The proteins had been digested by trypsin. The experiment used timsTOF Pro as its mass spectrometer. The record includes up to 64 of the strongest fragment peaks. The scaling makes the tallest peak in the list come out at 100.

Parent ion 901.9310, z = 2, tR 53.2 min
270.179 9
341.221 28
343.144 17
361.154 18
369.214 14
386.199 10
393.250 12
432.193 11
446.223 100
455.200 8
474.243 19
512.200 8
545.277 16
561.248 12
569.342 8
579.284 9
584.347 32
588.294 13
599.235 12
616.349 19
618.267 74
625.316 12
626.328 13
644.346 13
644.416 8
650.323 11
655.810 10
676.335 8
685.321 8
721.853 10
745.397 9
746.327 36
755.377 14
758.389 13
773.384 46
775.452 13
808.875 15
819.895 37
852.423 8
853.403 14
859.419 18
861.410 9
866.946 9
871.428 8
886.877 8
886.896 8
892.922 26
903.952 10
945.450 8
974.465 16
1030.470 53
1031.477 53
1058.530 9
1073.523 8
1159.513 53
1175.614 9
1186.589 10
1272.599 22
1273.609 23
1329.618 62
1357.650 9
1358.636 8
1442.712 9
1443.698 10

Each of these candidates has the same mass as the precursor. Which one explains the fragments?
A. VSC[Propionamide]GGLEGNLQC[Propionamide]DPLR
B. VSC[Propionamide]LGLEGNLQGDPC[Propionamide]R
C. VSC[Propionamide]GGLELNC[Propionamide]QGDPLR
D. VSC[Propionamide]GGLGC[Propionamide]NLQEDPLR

B. Matching the b and y ions to the spectrum gives 4 for A, 17 for B, 5 for C and 4 for D.

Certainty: 0.99
Labelled peaks: 446.223 y3 | 561.248 y4 | 618.267 y5 | 746.327 y6 | 859.419 y7 | 1030.470 y9 | 1159.513 y10 | 1272.599 y11 | 1329.618 y12 | 1442.712 y13 | 721.853 y13^2 | 808.875 y14^2 | 361.154 b3 | 474.243 b4 | 644.346 b6 | 773.384 b7 | 1357.650 b13 | 343.144 b3-18 | 626.328 b6-18 | 755.377 b7-18 | 616.349 a6 | 745.397 a7 | 892.922 parent-18^2 | 432.193 internal SC[Propionamide]LG | 1031.477 y9+i | 1273.609 y11+i